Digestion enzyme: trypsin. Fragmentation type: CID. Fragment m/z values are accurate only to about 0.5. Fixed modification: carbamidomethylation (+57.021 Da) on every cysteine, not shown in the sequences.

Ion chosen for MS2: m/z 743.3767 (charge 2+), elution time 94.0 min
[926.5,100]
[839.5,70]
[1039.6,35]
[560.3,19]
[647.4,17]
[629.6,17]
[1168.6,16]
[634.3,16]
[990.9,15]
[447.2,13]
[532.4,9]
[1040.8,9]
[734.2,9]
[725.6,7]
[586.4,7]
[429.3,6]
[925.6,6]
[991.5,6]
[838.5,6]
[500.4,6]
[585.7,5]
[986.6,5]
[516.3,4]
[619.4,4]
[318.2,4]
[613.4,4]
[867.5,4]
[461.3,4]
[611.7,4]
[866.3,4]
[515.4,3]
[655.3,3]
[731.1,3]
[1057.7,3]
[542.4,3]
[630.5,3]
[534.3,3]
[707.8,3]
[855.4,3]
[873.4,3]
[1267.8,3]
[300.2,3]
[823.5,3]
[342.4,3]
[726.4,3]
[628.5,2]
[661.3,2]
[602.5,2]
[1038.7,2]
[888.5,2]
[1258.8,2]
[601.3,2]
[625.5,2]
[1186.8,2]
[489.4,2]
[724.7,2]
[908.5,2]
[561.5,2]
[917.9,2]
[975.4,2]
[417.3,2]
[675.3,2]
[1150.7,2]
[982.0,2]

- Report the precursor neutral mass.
  In daltons, 1484.739, from (m/z − 1.00728) × 2.

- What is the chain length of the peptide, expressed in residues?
  Residues: 13.

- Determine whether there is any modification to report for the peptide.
  Reportable modification: yes; a heavy SILAC label on R13.

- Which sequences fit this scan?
  AFVEISPELAEDR(+10.01) 0.99

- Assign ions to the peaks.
  926.5 y8, 839.5 y7, 1039.6 y9, 560.3 b5, 647.4 b6, 1168.6 y10, 634.3 y11(2+), 447.2 b4, 532.4 a5, 1040.8 y9 M+1, 734.2 parent-H2O(2+), 500.4 y4, 986.6 b9, 619.4 a6, 318.2 b3, 613.4 y5, 1057.7 b10, 542.4 b5-H2O, 855.4 b8-H2O, 873.4 b8, 1267.8 y11, 1186.8 b11, 908.5 y8-H2O, 561.5 b5 M+1, 1150.7 y10-H2O

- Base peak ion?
  m/z 926.5 is identified as y8, representing the last 8 residues (SPELAEDR), charge 1+.

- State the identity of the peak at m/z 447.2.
  Peak at m/z 447.2, assigned b4: the first 4 residues (AFVE), charge 1+.

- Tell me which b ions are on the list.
  b3, b4, b5, b6, b8, b9, b10 and b11.